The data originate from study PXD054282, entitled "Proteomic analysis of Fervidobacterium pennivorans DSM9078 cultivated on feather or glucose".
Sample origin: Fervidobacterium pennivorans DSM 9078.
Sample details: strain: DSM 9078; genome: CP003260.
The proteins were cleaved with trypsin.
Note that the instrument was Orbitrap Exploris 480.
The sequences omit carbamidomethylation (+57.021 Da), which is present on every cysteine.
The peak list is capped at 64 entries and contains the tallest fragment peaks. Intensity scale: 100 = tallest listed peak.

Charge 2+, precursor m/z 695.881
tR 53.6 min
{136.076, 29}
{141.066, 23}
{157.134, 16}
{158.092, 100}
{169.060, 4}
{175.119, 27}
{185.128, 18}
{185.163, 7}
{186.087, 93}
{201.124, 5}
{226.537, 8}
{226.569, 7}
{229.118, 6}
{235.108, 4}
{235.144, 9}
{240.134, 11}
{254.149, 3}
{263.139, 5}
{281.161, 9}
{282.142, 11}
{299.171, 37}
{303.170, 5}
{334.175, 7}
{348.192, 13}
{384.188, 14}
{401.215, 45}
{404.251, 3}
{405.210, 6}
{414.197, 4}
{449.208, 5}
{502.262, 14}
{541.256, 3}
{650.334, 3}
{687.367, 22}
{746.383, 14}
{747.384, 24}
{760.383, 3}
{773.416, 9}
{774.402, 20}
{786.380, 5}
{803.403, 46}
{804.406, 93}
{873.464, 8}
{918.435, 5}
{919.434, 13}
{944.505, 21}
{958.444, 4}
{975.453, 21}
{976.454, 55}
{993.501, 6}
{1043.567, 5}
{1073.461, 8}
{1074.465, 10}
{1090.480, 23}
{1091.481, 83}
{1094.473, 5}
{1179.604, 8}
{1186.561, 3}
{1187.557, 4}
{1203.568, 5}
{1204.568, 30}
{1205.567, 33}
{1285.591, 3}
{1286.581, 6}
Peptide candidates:
1. IAYVAVSPGEGISK [highly likely]
Modifications: none; Theoretical neutral mass: 1389.7504 Da; Bonds covered: 7 of 13; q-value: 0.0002; Protein match: DAK2 domain fusion protein YloV (Ferpe_0055, H9U9M4); Residues: 321-334; Species: Fervidobacterium pennivorans
Matched peaks:
- 404.251: y4
- 687.367: y7
- 774.402: y8
- 873.464: y9
- 944.505: y10
- 1043.567: y11
- 185.128: b2
- 348.192: b3
- 157.134: a2
- 136.076: imm(Y)